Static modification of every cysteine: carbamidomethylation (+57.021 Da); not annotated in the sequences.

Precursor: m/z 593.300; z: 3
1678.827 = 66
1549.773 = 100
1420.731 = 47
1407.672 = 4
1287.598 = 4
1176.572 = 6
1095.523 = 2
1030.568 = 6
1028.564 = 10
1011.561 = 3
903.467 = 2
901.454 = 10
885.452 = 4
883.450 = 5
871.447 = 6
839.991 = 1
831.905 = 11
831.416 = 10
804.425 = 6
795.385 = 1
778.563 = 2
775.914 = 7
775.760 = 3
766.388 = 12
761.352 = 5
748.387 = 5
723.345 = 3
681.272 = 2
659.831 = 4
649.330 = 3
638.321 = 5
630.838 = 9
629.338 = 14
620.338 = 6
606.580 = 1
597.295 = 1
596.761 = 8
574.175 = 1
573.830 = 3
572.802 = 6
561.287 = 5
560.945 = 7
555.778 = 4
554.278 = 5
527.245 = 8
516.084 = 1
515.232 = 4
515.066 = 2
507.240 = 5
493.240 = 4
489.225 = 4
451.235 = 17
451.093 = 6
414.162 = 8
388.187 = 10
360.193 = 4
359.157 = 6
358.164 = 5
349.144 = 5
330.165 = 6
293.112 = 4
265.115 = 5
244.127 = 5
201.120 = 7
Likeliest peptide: VEEYLDKPSDNLVEK
Certainty: near certain
Formula: C78H124N18O29
Theoretical neutral mass: 1776.8782 Da
Bond coverage: 7 of 14
Species: Flavobacterium johnsoniae
Order not fixed by the main ion series: D6-K7, S9-K15
Fragment matches: 804.43 (y7); 901.45 (y8); 451.24 (y8++); 572.80 (y10++); 629.34 (y11++); 1420.73 (y12); 1549.77 (y13); 1678.83 (y14); 358.16 (b3); 883.45 (y8-H2O); 1011.56 (y9-H2O); 620.34 (y11-H2O++); 766.39 (y13-H2O++); 201.12 (a2); 330.17 (a3); 244.13 (int. DK); 293.11 (int. EY); 414.16 (int. PSDN); 527.25 (int. PSDNL)

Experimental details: The biological material was derived from Flavobacterium johnsoniae. The sample: medium: CYE medium. The peptides come from proteins digested with trypsin. The instrument was timsTOF Pro.